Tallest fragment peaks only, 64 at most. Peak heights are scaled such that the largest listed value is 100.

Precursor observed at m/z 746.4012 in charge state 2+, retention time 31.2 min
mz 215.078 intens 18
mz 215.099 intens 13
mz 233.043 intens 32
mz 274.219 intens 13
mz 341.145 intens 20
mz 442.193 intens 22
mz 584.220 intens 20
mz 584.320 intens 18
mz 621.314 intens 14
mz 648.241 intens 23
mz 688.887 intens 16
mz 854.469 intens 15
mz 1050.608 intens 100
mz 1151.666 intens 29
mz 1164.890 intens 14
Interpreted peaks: 1050.608 is y(8) | 688.887 is y(11)²⁺ | 341.145 is b(3) | 442.193 is b(4)
ID: DPQTPVLQTK[+72.0211]HR (0.35) or something else (0.65)

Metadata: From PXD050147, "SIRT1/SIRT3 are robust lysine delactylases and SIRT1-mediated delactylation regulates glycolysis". The sample analysed here came from Homo sapiens. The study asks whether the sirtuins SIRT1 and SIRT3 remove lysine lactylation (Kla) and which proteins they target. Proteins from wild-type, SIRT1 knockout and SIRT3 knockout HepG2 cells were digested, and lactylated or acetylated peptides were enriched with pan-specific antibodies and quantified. Experimental condition: strain: HepG2; material: cells; health: hepatoblastoma; genotype: wild type; extract: lysine lactylation peptide enrichment (pan anti-Kla). The proteins underwent trypsin digestion. Instrument: Q Exactive HF, HCD.